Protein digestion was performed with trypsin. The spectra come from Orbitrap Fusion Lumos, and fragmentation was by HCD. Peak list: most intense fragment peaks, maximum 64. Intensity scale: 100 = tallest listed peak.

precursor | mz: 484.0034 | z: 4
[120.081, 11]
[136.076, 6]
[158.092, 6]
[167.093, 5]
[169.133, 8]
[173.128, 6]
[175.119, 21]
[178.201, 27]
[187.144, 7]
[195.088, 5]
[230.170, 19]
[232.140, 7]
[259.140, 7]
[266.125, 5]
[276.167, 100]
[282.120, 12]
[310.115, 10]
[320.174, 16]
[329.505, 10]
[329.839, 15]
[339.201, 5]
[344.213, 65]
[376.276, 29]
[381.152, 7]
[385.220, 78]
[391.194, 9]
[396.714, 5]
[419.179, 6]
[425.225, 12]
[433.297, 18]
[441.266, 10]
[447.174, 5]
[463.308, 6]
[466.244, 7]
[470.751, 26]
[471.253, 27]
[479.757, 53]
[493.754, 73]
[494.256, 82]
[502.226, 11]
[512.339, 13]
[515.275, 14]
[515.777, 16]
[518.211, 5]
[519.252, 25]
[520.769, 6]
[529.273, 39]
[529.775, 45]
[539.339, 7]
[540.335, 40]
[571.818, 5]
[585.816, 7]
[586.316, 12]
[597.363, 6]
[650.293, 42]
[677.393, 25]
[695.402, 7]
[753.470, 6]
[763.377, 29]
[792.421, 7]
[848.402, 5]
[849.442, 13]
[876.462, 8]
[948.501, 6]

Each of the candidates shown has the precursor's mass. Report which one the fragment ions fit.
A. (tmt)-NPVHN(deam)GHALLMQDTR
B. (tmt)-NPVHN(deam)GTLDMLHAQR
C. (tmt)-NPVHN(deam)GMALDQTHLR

A: (tmt)-NPVHN(deam)GHALLMQDTR. For the b and y ions, the match counts are 20 for A, 10 for B and 10 for C.

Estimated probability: 0.99
Labelled peaks:
| m/z | ion |
|---|---|
| 276.167 | y2+ |
| 494.256 | b7++ isotope |
| 493.754 | b7++ |
| 344.213 | b1+ |
| 529.775 | b8++ isotope |
| 650.293 | y5+ |
| 540.335 | b3+ |
| 529.273 | b8++ |
| 763.377 | y6+ |
| 519.252 | y4+ |
| 677.393 | b4+ |
| 175.119 | y1+ |
| 230.170 | whole tag |
| 512.339 | a3+ |
| 849.442 | b6+ |
| 425.225 | b6++ |
| 502.226 | y4-NH3+ |
| 441.266 | b2+ |
| 310.115 | internal HN(deam)G |
| 329.505 | b7+++ |
| 391.194 | y3+ |
| 876.462 | y7+ |
| 259.140 | y2-NH3+ |
| 792.421 | b5+ |
| 585.816 | b9++ |
| 381.152 | internal N(deam)GHA |
| 158.092 | y1-NH3+ |
| 195.088 | internal GH |
| 266.125 | internal GHA |
| 447.174 | internal HN(deam)GH |
| 339.201 | b4++ |
| 167.093 | internal GH-CO |
| 396.714 | b5++ |